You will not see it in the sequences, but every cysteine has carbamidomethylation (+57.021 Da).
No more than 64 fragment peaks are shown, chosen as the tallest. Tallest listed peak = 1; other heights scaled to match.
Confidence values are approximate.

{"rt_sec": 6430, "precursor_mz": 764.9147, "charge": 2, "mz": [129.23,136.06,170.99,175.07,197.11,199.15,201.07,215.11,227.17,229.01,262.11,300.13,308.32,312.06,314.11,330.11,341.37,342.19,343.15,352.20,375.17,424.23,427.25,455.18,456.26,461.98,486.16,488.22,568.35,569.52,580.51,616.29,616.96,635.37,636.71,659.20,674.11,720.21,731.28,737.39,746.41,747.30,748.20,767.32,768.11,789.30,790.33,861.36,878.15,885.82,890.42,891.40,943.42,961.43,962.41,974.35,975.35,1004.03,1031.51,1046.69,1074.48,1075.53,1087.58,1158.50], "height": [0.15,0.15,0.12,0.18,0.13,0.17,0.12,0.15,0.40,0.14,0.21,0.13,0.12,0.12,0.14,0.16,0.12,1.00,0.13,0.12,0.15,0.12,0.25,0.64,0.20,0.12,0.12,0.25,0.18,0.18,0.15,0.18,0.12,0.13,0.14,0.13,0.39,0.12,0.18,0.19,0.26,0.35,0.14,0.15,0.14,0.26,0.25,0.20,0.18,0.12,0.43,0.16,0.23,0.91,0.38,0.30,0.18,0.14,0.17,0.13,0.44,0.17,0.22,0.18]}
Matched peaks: y1 +R at 175.07, y2 +S at 262.11, y3 +I at 375.17, y4 +I at 488.22, y7 +DAD at 789.30, y8 +T at 890.42, y9 +A at 961.43, y10 +L at 1074.48, b2 +[Formyl]-VV at 227.17, b3 +D at 342.19, b4 +L at 455.18, b5 +L at 568.35, y9-H2O at 943.42, a2 at 199.15, a3 at 314.11, a4 at 427.25, b4 isotope at 456.26, y8 isotope at 891.40, y9 isotope at 962.41, y10 isotope at 1075.53
Candidates, best first:
#1 [Formyl]-VVDLLATDADIISR (probable)
PTMs: formylation on the N-terminus; Molecular formula: C66H113N17O24; Monoisotopic mass: 1527.8144 Da; Precursor error: +0.3 ppm; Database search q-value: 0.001; Protein: Adenylosuccinate synthetase isozyme 1 (ADSS1, Q8N142); Precursor neutral mass: 1527.815 Da; Stretches of unproven order: V1-V2, D8-D10

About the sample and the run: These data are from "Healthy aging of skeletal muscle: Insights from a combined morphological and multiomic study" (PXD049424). This one is from Homo sapiens. Proteins were proteolysed with trypsin. The peptide ions were fragmented by HCD; the mass spectrometer was Orbitrap Fusion Lumos. Fragment masses are of low resolution, good to about 0.5 m/z.